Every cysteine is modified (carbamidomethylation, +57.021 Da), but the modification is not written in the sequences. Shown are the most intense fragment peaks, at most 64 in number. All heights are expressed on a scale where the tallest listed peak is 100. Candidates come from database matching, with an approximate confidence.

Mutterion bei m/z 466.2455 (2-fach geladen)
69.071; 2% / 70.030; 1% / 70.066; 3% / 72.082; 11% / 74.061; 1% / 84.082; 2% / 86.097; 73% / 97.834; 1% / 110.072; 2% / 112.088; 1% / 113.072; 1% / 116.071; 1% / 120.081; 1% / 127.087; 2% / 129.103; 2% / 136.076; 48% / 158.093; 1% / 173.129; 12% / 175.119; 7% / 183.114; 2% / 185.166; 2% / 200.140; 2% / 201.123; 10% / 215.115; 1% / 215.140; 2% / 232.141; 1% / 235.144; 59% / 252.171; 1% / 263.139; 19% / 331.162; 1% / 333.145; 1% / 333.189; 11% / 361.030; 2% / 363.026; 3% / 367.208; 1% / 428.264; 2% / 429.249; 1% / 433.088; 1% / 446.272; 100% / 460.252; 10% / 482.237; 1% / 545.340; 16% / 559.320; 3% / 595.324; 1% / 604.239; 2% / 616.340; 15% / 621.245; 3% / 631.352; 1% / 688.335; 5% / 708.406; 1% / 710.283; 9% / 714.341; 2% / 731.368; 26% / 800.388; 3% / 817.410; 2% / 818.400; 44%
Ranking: unassigned

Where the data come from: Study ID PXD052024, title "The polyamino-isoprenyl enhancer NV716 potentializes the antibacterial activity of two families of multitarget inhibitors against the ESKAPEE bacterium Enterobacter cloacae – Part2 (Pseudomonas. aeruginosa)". Taxonomy: Pseudomonas aeruginosa BWHPSA046. The sample: strain: PAO1; material: total cell lysate; extract: streptavidin enrichment of desthiobiotin-clicked proteins. Digestion was done with trypsin. Instrument of acquisition: Q Exactive Plus. Peaks come from MaxQuant's processed lists, in which most multiply charged fragments are given as 1+.